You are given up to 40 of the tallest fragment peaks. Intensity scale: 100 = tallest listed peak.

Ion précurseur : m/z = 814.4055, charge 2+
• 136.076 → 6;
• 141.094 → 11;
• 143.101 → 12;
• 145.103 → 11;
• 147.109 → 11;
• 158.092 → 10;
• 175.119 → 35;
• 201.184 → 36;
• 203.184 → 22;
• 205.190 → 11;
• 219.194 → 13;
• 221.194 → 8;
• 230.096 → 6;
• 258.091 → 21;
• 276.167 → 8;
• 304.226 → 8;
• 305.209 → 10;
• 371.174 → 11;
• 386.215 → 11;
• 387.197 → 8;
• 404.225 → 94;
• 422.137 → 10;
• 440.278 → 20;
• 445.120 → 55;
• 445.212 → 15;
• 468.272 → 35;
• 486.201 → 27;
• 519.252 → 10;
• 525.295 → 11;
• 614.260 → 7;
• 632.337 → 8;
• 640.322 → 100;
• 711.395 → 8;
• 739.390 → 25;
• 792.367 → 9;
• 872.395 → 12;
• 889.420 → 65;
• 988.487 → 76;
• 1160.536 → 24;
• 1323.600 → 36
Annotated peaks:
imm Y 136.076
y(1)-NH3 158.092
y(1) 175.119
int. PC(cam)-CO 230.096
int. PC(cam) 258.091
y(2) 276.167
whole tag 305.209
int. PC(cam)L 371.174
y(3)-H2O 386.215
y(3)-NH3 387.197
y(3) 404.225
a(1) 440.278
y(7)^2 445.212
b(1) 468.272
int. PC(cam)LD 486.201
y(4) 519.252
b(2) 525.295
int. PC(cam)LDQ 614.260
y(5) 632.337
b(3) 640.322
a(4) 711.395
b(4) 739.390
y(6) 792.367
y(7)-NH3 872.395
y(7) 889.420
y(8) 988.487
y(10) 1160.536
Proposed peptides: {"(itraq8)-YGDVPC(cam)LDQTR": 0.99}
PTMs: an iTRAQ 8-plex tag on the N-terminus and carbamidomethylation on C6; Molecular formula: C62[13C]7H110N19[15N]O23S; Calculated mass: 1626.7979 Da; Precursor mass error: -0.9 ppm; Share of listed intensity explained: 73%; Bond coverage: 10 of 10; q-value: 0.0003; Protein: Tyrosine-protein phosphatase non-receptor type 9 (Ptpn9, Q641Z2); Precursor neutral mass: 1626.796 Da; Residues the ladder does not order: none

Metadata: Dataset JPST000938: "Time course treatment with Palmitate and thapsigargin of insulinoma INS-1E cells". The sample was taken from Rattus rattus. Recorded for this sample: material: INS-1E insulinoma cells; strain: INS-1E. The digestion used trypsin. MS instrument: LTQ Orbitrap Velos | fragmentation: HCD.